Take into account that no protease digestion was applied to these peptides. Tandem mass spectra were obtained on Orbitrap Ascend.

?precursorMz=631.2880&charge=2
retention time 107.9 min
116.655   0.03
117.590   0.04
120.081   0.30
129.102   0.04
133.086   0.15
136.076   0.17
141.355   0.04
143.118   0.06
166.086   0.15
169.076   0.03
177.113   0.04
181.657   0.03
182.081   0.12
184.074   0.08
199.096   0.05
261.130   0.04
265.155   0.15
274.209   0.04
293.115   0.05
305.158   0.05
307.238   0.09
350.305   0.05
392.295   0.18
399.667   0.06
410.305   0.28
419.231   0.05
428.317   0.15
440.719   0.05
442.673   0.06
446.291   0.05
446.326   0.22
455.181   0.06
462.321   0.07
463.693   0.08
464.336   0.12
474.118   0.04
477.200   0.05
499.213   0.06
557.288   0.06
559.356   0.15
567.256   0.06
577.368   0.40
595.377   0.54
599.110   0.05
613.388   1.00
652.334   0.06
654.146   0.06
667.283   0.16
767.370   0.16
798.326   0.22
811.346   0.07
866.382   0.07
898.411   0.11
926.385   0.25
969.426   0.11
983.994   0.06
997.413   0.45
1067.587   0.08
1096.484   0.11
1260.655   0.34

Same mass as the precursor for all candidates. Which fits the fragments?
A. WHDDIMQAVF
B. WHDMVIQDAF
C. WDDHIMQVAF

A, namely WHDDIMQAVF. Matched b and y ions by option: 10 for A, 2 for B and 7 for C.

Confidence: confident
What each peak is:
| m/z | ion |
|---|---|
| 997.413 | b8 |
| 120.081 | Imm-F |
| 926.385 | b7 |
| 798.326 | b6 |
| 667.283 | b5 |
| 265.155 | y2 |
| 166.086 | y1 |
| 969.426 | a8 |
| 1096.484 | b9 |
| 463.693 | b7^2 |
| 455.181 | b7-17^2 |
| 399.667 | b6^2 |
| 499.213 | b8^2 |